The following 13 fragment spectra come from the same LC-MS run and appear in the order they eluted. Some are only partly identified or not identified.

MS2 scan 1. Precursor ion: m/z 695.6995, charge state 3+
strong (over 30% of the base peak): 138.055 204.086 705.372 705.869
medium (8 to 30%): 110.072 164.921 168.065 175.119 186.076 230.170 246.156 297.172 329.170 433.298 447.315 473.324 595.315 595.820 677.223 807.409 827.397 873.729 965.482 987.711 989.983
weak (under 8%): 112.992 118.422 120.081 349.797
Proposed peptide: unknown

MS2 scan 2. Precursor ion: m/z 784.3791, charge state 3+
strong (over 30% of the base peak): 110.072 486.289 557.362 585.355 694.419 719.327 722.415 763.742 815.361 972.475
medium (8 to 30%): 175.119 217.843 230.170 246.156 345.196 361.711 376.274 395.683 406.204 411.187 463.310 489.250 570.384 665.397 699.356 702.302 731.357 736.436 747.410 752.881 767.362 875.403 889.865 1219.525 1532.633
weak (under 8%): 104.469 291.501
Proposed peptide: [+229.1629]-AAGGVHPPTDSC[+57.0215]PGVPSESGSR
Confidence: strong
Precursor error: -0.8 ppm
Annotation: 175.12 is y1; 406.20 is y4; 719.33 is y7; 972.48 is y10; 1219.53 is y12; 815.36 is y16^2+; 486.29 is b4; 585.36 is b5; 722.42 is b6; 361.71 is b6^2+; 767.36 is b14^2+; 702.30 is y7-17; 557.36 is a5; 694.42 is a6; 411.19 is int PPTD; 110.07 is immonium H; 230.17 is intact tag

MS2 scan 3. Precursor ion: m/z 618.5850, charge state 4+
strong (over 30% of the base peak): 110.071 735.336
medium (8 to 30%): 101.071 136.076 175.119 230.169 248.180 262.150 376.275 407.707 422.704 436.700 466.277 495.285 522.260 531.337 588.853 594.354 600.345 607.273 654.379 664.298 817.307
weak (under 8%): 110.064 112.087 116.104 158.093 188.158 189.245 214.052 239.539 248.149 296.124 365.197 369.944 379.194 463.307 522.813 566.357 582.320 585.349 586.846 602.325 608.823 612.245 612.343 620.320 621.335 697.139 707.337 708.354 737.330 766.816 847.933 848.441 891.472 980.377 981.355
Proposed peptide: [+229.1629]-HQVPSEQEMDVDK[+229.1629]NK[+229.1629]
Confidence: moderate
Annotation: 376.28 is y1; 531.34 is y5^2+; 588.85 is y6^2+; 654.38 is y7^2+; 495.29 is b2; 248.15 is b2^2+; 594.35 is b3; 566.36 is a3; 101.07 is immonium Q; 110.07 is immonium H; 230.17 is intact tag

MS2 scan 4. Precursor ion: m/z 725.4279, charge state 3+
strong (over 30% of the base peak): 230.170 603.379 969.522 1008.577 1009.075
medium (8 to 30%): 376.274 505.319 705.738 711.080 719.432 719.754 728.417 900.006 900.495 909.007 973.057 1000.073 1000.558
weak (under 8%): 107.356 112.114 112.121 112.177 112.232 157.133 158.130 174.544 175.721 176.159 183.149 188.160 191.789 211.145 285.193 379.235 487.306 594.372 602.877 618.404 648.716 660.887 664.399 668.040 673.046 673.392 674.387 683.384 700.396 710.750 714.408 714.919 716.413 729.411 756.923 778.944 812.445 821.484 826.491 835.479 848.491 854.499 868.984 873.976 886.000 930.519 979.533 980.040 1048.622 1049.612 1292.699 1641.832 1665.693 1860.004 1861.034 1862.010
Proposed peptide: not identified

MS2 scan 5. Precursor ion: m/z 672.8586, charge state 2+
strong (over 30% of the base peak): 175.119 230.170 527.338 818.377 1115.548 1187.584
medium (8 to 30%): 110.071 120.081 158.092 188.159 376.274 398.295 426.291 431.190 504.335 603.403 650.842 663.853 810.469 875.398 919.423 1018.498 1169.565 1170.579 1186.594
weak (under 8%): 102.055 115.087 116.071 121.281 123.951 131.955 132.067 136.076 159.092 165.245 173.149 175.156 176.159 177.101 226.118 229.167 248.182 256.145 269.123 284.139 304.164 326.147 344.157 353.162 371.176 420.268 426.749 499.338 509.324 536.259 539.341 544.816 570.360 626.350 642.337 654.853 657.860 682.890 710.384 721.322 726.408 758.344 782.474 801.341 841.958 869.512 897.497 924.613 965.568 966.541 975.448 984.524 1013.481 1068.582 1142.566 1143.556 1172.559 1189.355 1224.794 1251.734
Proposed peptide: unidentified

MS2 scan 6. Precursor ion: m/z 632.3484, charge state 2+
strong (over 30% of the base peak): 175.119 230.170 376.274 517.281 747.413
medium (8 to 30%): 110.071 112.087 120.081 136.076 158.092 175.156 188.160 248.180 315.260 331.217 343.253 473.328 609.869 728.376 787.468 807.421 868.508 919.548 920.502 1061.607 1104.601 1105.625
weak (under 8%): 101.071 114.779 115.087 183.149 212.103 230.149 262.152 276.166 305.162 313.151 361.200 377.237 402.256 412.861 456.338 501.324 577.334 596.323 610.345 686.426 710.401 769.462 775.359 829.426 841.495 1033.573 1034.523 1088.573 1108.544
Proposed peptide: [+229.1629]-TADPNTLFR
Confidence: moderate
Annotation: 175.12 is y1; 747.41 is y6; 331.22 is b1; 402.26 is b2; 517.28 is b3; 728.38 is b5; 829.43 is b6; 158.09 is y1-17; 305.16 is y2-17; 596.32 is b4-18; 313.15 is int PNT; 112.09 is immonium R-17; 120.08 is immonium F; 230.17 is intact tag

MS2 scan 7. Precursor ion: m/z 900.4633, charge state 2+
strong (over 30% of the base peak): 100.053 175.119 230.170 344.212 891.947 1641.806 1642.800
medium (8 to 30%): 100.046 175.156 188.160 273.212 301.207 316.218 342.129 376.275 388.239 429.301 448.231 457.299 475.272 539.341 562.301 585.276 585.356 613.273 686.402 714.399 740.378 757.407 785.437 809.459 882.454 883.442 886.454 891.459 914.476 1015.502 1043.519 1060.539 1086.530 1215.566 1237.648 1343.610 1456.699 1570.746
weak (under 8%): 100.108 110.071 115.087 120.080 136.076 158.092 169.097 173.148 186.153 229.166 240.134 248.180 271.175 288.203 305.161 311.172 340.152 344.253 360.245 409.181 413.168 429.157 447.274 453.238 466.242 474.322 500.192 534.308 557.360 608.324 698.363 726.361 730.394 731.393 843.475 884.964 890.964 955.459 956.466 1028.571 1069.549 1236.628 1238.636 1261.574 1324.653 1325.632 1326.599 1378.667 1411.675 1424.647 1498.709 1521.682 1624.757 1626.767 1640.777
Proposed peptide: [+229.1629]-QVQEAGEEGRGPASR
Confidence: weak
Annotation: 175.12 is y1; 1015.50 is y10; 1086.53 is y11; 1215.57 is y12; 457.30 is b2; 585.36 is b3; 714.40 is b4; 785.44 is b5; 158.09 is y1-17; 1325.63 is y13-18; 1326.60 is y13-17; 429.30 is a2; 557.36 is a3; 686.40 is a4; 891.46 is prec-18^2+; 891.95 is prec-17^2+; 230.17 is intact tag

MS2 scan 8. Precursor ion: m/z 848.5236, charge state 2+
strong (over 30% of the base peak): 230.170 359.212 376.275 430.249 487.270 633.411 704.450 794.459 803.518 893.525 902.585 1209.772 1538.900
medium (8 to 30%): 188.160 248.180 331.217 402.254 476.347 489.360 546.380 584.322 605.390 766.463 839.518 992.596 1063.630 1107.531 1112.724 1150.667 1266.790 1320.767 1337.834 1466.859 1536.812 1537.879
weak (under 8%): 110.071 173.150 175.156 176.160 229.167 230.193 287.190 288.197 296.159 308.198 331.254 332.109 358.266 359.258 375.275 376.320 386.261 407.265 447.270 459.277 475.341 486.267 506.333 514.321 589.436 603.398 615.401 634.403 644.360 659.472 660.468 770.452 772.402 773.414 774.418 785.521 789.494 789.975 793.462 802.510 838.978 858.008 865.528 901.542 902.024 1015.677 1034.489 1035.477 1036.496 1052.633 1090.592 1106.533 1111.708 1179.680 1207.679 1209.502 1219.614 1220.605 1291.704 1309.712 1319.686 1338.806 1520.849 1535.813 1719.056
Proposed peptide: [+229.1629]-GK[+229.1629]GTFNSGLK[+229.1629]
Confidence: moderate
Annotation: 376.28 is y1; 489.36 is y2; 546.38 is y3; 633.41 is y4; 287.19 is b1; 802.51 is b4; 1063.63 is b6; 1150.67 is b7; 1207.68 is b8; 1320.77 is b9; 358.27 is y1-18; 615.40 is y4-18; 1179.68 is a8; 839.52 is prec-18^2+; 230.17 is intact tag

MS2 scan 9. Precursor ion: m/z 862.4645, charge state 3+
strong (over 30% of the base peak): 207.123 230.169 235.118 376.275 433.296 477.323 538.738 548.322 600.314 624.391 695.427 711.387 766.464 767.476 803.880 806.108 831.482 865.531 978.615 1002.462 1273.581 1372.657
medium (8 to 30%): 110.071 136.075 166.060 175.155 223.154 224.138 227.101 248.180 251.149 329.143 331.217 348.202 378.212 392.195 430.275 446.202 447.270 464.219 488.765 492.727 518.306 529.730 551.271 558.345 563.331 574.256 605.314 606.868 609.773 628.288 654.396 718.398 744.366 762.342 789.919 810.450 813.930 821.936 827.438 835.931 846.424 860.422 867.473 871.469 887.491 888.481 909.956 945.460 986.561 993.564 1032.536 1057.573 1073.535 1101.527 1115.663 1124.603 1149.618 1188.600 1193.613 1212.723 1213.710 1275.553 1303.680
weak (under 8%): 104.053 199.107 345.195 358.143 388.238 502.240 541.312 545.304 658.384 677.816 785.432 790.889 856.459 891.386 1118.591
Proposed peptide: unassigned

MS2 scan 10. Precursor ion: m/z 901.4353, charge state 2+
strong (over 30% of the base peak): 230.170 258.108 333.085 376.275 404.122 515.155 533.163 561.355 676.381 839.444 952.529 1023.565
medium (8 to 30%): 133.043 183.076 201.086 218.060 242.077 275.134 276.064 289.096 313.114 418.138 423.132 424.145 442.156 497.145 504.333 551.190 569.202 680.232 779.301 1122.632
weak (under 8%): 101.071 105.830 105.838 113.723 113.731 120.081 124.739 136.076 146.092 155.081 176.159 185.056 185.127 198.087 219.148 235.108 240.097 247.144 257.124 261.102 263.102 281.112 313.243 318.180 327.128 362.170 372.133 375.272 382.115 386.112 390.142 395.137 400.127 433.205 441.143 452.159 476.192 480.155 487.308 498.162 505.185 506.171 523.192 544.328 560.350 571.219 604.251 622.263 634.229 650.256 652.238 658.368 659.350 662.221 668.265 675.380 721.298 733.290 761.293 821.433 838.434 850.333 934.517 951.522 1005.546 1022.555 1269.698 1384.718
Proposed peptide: no confident match

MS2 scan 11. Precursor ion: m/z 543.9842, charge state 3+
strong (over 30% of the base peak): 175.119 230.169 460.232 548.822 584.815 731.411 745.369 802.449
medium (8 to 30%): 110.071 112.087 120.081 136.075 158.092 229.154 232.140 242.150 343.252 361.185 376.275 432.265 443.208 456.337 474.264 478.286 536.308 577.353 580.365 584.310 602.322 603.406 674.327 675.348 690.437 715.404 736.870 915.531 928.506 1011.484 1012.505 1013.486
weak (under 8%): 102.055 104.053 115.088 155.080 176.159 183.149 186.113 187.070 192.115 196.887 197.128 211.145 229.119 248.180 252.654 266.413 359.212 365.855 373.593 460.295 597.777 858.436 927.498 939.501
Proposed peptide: [+229.1629]-TTLADALLQLEGR
Confidence: very strong
Precursor error: +0.5 ppm
Organism: Gallus gallus
Annotation: 175.12 is y1; 232.14 is y2; 361.19 is y3; 474.26 is y4; 602.32 is y5; 715.40 is y6; 432.27 is b2; 731.41 is b5; 802.45 is b6; 915.53 is b7; 158.09 is y1-17; 584.31 is y5-18; 102.06 is immonium E; 112.09 is immonium R-17; 230.17 is intact tag

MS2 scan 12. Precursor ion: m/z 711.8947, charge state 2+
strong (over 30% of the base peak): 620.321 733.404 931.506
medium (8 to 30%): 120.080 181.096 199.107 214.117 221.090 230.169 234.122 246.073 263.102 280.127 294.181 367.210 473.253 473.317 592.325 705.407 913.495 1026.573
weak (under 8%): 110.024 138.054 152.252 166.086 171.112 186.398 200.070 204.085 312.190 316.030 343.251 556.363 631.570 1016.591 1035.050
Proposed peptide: unassigned

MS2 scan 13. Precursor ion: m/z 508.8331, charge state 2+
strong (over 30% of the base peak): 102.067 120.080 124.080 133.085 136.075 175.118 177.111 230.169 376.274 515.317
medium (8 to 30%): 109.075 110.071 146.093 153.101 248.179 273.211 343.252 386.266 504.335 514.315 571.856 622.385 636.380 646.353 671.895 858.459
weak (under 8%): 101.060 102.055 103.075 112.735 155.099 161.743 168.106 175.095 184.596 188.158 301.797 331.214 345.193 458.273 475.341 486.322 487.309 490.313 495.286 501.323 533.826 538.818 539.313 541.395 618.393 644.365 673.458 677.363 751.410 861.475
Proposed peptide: unknown

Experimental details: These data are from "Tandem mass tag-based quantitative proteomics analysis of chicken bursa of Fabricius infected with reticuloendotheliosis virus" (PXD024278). Taxon: Gallus gallus. Protease: trypsin. Run on Q Exactive Plus, fragmented with HCD.